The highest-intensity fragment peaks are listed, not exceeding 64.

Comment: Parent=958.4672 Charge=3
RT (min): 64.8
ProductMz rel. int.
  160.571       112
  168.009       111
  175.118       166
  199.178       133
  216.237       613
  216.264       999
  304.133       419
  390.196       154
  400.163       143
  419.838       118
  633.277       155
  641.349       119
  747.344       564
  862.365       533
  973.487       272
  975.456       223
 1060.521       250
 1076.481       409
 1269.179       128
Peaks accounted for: y3 at 390.196, b7 at 633.277, y7 at 747.344, y8 at 862.365, b10 at 973.487, y9 at 975.456, b11 at 1060.521, y10 at 1076.481
Likeliest peptide: SGKGDSTLQVSPGLNENLTIN[Deamidated]GGGWNEK 90%
Chemical formula: C121H193N35O46
Precursor error: -1.4 ppm
Intensity explained: 46%
Backbone bonds with an ion: 8 of 27
Organism: Bos taurus
Measured neutral mass: 2872.380 Da
Residues the ladder does not order: S1-T7, L8-V10, P12-L18, G22-W25, N26-K28

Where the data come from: The sample is from Bos taurus. The sample: material: anterior pituitary; time: 21 weeks of age. The proteins had been digested by trypsin. Fragmentation: HCD; instrument: Q Exactive HF.